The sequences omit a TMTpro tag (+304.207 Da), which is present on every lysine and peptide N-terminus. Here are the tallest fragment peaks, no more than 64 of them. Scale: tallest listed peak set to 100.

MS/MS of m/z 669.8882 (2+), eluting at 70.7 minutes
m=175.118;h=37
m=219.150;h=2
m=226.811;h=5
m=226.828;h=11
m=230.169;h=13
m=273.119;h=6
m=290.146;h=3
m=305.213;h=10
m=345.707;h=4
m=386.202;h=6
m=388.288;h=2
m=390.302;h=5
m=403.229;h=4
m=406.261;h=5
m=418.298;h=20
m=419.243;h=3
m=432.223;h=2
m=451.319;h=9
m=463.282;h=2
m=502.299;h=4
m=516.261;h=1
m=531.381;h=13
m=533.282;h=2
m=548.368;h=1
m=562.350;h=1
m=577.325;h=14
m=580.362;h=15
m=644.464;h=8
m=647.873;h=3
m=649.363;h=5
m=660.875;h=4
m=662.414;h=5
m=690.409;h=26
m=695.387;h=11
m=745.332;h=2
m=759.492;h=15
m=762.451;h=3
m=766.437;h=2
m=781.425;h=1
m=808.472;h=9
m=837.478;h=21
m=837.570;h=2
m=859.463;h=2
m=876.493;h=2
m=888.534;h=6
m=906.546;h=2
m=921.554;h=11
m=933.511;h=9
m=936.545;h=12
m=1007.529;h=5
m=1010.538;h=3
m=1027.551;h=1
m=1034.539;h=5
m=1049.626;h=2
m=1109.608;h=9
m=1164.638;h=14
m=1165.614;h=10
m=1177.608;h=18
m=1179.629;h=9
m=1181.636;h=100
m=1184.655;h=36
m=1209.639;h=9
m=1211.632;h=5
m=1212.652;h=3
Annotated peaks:
175.118  y1
690.409  b4
837.478  b5
577.325  b3
936.545  b6
305.213  whole tag
933.511  y8
273.119  y2-NH3
386.202  y3-NH3
649.363  y5
406.261  b1
662.414  a4
660.875  precursor-H2O(2+)
502.299  y4
403.229  y3
762.451  y6
290.146  y2
876.493  y7
859.463  y7-NH3
1049.626  b7
463.282  b2
432.223  int. GNIF
Sequences that fit:
* TGNIFVLDR: near certain
Molecular formula: C54[13C]7H100N14[15N]2O17; Bonds covered: 8 of 8; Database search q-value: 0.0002; Observed mass: 1337.762 Da; Residues the ladder does not order: none

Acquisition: The proteins underwent trypsin digestion. Spectra were acquired on Orbitrap Fusion Lumos.